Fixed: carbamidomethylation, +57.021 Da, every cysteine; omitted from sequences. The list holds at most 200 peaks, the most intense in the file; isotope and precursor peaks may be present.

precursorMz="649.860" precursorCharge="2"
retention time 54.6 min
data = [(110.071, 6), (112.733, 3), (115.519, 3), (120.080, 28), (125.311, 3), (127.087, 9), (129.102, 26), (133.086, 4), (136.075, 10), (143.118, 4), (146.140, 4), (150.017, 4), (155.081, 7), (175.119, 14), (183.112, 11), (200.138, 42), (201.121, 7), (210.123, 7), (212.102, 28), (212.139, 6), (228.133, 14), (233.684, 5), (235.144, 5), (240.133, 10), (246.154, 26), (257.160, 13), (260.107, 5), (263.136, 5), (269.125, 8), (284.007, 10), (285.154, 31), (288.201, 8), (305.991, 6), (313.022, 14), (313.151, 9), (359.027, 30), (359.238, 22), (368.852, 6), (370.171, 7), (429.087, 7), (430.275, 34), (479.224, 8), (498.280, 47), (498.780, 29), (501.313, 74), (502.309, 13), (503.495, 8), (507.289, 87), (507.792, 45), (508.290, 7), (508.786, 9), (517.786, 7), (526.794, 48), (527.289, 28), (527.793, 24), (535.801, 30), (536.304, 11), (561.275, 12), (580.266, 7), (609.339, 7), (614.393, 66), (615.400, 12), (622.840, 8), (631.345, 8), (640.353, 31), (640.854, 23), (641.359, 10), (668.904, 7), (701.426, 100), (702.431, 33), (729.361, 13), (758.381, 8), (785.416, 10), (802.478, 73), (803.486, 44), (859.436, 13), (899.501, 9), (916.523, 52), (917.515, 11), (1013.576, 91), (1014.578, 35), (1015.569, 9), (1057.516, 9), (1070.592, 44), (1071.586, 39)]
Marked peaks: 175.119: y1 | 246.154: y2 | 359.238: y3 | 430.275: y4 | 501.313: y5 | 614.393: y6 | 701.426: y7 | 802.478: y8 | 916.523: y9 | 1013.576: y10 | 507.289: y10²⁺ | 1070.592: y11 | 535.801: y11²⁺ | 228.133: b3 | 285.154: b4 | 899.501: y9-NH3 | 498.280: y10-H2O²⁺ | 526.794: y11-H2O²⁺ | 527.289: y11-NH3²⁺ | 210.123: b3-H2O | 479.224: b6-NH3 | 580.266: b7-NH3 | 200.138: a3 | 257.160: a4 | 640.353: precursor-H2O²⁺ | 127.087: int(GP-CO) | 155.081: int(GP) | 183.112: int(SL-H2O) | 201.121: int(SL) | 212.102: int(PN) | 269.125: int(GPN) | 313.151: int(PNT) | 370.171: int(GPNT) | 498.780: y10-H2O²⁺ M+1 | 507.792: y10²⁺ M+1 | 508.290: y10²⁺ M+2 | 527.793: y11-NH3²⁺ M+1 | 536.304: y11²⁺ M+1 | 615.400: y6 M+1 | 640.854: precursor-H2O²⁺ M+1 | 641.359: precursor-H2O²⁺ M+2 | 702.431: y7 M+1 | 803.486: y8 M+1 | 1014.578: y10 M+1 | 1071.586: y11 M+1
Likeliest peptide: GGLGPNTSLAALAR picked at isotope +1
How sure: good
Modifications: none | Formula: C55H96N18O18 | Monoisotopic mass: 1296.7150 Da | Backbone bonds with an ion: 11 of 13 | From protein: Putative RNA-binding protein 15B (RBM15B, Q8NDT2) | Location: 423-436 | Species: Homo sapiens | Observed mass: 1297.705 Da (M+1 peak) | Residues whose order the peaks leave open: G1-L3

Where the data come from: The sample is from Homo sapiens. Fragmented using HCD.